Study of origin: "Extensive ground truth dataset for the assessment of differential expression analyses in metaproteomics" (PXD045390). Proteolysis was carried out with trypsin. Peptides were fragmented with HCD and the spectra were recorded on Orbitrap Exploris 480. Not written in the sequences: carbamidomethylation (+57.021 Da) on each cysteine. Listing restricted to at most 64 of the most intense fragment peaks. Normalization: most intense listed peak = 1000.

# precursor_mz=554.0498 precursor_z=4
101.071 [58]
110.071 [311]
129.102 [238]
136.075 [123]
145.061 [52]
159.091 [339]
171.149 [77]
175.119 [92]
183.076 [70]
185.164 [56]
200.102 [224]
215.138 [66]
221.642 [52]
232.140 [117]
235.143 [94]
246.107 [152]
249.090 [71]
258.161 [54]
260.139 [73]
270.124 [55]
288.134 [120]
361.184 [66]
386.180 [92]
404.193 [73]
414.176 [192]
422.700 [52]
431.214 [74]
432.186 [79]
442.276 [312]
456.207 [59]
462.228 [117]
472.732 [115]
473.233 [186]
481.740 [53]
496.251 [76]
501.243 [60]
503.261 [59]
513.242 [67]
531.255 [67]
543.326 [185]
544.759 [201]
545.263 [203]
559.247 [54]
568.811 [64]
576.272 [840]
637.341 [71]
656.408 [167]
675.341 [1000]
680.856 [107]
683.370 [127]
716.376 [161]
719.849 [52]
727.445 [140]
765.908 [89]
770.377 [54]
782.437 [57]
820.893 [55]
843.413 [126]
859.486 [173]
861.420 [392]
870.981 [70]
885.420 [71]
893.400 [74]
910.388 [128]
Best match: KTDQPLVASHSNAHALTPVAR
Conf.: very strong, 99%
PTMs: none
Monoisotopic mass: 2212.1713 Da
Share of listed intensity explained: 38%
Bonds covered: 12 of 20
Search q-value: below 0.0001
Stretches of unproven order: K1-Q4, P5-L6, S11-A13, P18-A20
Fragment assignments: 101.07 imm Q | 110.07 imm H | 175.12 y1 | 221.64 y4++ | 442.28 y4 | 456.21 b4-NH3 | 473.23 b4 | 496.25 b14+++ | 543.33 y5 | 568.81 y11++ | 637.34 y12++ | 656.41 y6 | 675.34 b13++ | 680.86 y13++ | 683.37 b6 | 716.38 y14++ | 727.45 y7 | 765.91 y15++ | 782.44 b7 | 870.98 y17++
Looks chimeric with: SGTWVNTEGR (2+, m/z 553.76): 145.06 b2 | 232.14 y2 | 246.11 b3 | 361.18 y3 | 432.19 b4 | 462.23 y4 | 531.26 b5 | 576.27 y5 | 861.42 y7